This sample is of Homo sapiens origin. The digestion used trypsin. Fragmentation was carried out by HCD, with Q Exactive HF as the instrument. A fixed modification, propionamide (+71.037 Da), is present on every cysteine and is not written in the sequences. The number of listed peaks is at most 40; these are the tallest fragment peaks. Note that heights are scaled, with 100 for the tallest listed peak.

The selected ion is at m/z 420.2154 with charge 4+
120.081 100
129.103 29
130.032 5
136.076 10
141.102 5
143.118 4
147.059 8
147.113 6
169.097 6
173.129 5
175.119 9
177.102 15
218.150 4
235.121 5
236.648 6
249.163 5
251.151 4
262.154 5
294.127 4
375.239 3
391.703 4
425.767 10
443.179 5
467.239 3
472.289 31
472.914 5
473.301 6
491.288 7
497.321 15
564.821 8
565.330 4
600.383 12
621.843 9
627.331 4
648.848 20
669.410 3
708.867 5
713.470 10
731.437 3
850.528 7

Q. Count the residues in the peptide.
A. 14 residues.

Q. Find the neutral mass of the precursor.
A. The neutral mass is 1676.832 Da, from (m/z − 1.00728) × 4.

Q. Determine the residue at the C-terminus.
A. Arginine, R.

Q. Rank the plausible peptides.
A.
1. GGFCNFMHLKPISR: 0.99

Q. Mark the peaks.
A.
m/z 120.08: imm(F)
m/z 175.12: y_1
m/z 236.65: y_4++
m/z 251.15: internal-HL
m/z 262.15: y_2
m/z 375.24: y_3
m/z 391.70: y_12++++
m/z 425.77: y_7++
m/z 472.29: y_4
m/z 472.91: y_11+++
m/z 491.29: y_8++
m/z 564.82: y_9++
m/z 600.38: y_5
m/z 621.84: y_10++
m/z 708.87: y_11++
m/z 713.47: y_6
m/z 850.53: y_7